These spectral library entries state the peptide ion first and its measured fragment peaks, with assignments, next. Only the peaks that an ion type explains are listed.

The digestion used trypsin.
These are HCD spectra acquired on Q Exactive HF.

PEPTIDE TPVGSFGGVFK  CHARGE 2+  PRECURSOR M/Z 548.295
<pre>
(120.081 58%) immonium F
(129.102 38%) y1-H2O
(130.086 21%) y1-NH3
(147.113 29%) y1
(169.133 42%) int PV-CO
(171.113 36%) a2
(197.128 24%) int PV
(199.108 34%) b2
(280.166 9%) b3-H2O
(294.182 26%) y2
(298.176 13%) b3
(341.180 7%) int PVGS
(450.271 7%) y4
(497.770 22%) y10++
(507.291 11%) y5
(654.359 14%) y6
(741.394 10%) y7
(798.417 100%) y8
(897.481 45%) y9
</pre>
Match confidence: 0.99

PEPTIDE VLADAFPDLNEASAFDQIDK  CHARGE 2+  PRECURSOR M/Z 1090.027
<pre>
(120.081 12%) immonium F
(129.102 7%) y1-H2O
(185.165 19%) a2
(187.072 6%) int AD
(213.088 7%) int PD
(213.160 24%) b2
(219.112 10%) int AF
(258.109 15%) int ADA
(262.140 7%) y2
(284.197 5%) b3
(300.156 14%) int LAD
(326.172 7%) int PDL
(334.139 12%) int DAF
(357.176 13%) int LNE
(371.191 15%) int LADA
(377.183 8%) int ASAF
(399.225 16%) b4
(405.175 11%) int ADAF
(442.268 13%) a5
(470.260 19%) b5
(503.281 12%) y4
(569.254 8%) int PDLNE
(589.334 7%) a6
(617.331 10%) b6
(618.310 16%) y5
(640.291 6%) int PDLNEA
(765.378 14%) y6
(781.876 9%) y14++
(836.407 12%) y7
(855.405 6%) y15++
(855.912 8%) y15++ isotope
(923.447 17%) y8
(994.489 18%) y9
(1123.529 9%) y10
(1237.568 17%) y11
(1350.656 14%) y12
(1465.684 8%) y13
(1544.714 5%) b15-NH3
(1545.719 10%) y14-NH3
(1562.737 100%) y14
(1709.800 12%) y15
</pre>
Match confidence: 0.99

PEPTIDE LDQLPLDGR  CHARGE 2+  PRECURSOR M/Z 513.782
<pre>
(158.093 18%) y1-NH3
(175.119 72%) y1
(201.123 16%) a2
(229.117 14%) b2
(232.140 39%) y2
(279.156 10%) y5++
(339.167 7%) b3-H2O
(357.177 31%) b3
(505.266 7%) precursor-NH3++
(557.305 100%) y5
(670.392 19%) y6
(798.445 17%) y7
(913.468 10%) y8
</pre>
Match confidence: 0.99